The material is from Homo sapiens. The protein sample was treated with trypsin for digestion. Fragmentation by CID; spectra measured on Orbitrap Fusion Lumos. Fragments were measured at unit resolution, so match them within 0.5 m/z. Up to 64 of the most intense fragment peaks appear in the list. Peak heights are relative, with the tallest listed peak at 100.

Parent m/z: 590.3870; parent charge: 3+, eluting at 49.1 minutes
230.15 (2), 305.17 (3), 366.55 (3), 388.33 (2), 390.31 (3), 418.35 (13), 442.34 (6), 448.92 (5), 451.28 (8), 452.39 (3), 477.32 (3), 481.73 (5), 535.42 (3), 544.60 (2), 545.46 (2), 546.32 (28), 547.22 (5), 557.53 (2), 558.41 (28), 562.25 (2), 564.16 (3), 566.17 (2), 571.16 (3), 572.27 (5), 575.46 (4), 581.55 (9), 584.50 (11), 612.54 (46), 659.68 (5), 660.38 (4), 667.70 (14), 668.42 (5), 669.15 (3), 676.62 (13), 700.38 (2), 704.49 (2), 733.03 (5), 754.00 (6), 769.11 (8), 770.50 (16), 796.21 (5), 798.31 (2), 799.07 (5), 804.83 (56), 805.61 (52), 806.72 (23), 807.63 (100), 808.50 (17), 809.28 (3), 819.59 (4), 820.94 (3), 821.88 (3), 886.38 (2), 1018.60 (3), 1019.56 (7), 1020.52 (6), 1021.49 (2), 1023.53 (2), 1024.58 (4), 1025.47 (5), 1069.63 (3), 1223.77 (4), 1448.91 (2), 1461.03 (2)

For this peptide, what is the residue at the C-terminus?
Lysine (K).

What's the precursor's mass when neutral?
1768.139 Da, the result of (m/z minus 1.00728) times 3.

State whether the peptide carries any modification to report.
Yes - a TMTpro tag on the N-terminus, a TMTpro tag on K7 and a TMTpro tag on K8.

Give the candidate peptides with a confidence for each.
[+304.2071]-LQPGSVK[+304.2071]K[+304.2071] (confidence 0.99)

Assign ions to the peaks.
y6 2+ (612.54); b2 (546.32); b5-NH3 (770.50); y7-H2O 2+ (667.70); b1 (418.35); y7 2+ (676.62); precursor-H2O 3+ (584.50); y1 (451.28); y2 2+ (442.34); b2 13C (547.22); y6 (1223.77); a1 (390.31); y5 2+ (564.16); y4 (1069.63); y1 13C (452.39); y4 2+ (535.42); b4 (700.38); b6 (886.38)

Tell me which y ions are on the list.
y1, y2, y4, y5, y6 and y7.

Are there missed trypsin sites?
1 missed, following K7.

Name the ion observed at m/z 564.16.
You are looking at y5 2+ at m/z 564.16, which corresponds to the last 5 residues (GSVKK), charge 2+.